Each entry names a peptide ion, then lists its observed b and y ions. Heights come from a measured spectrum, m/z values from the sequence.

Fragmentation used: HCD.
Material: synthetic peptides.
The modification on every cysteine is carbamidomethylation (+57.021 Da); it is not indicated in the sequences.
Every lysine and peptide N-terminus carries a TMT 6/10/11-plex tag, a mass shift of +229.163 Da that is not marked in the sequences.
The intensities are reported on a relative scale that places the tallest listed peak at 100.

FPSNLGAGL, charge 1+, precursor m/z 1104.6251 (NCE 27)
* 377.239: 78 <b_1>
* 430.266: 3 <y_5>
* 474.291: 6 <b_2>
* 544.309: 3 <y_6>
* 561.323: 10 <b_3>
* 675.366: 36 <b_4>
* 728.394: 100 <y_8>
* 788.450: 56 <b_5>
* 845.472: 26 <b_6>
* 916.509: 47 <b_7>
* 973.530: 20 <b_8>

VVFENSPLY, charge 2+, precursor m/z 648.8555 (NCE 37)
* 182.081: 11 <y_1>
* 295.165: 14 <y_2>
* 329.239: 34 <b_1>
* 392.218: 16 <y_3>
* 428.307: 63 <b_2>
* 575.375: 69 <b_3>
* 704.418: 100 <b_4>
* 818.461: 86 <b_5>
* 905.493: 73 <b_6>
* 1002.546: 3 <b_7>
* 1115.630: 3 <b_8>

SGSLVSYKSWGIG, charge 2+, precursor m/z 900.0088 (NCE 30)
* 317.202: 14 <b_1>
* 374.224: 4 <b_2>
* 461.256: 14 <b_3>
* 574.340: 20 <b_4>
* 640.884: 37 <b_8^2>
* 673.408: 31 <b_5>
* 684.400: 46 <b_9^2>
* 760.440: 12 <b_6>
* 777.440: 55 <b_10^2>
* 805.951: 84 <b_11^2>
* 862.493: 100 <b_12^2>
* 876.514: 15 <y_6>
* 923.504: 7 <b_7>
* 1039.577: 16 <y_7>
* 1126.609: 30 <y_8>
* 1225.678: 11 <y_9>
* 1338.762: 5 <y_10>
* 1482.815: 6 <y_12>

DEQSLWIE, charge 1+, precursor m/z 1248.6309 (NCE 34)
* 261.145: 1 <y_2>
* 345.197: 31 <b_1>
* 474.240: 38 <b_2>
* 602.298: 50 <b_3>
* 689.330: 100 <b_4>
* 802.414: 89 <b_5>
* 988.494: 48 <b_6>
* 1101.578: 16 <b_7>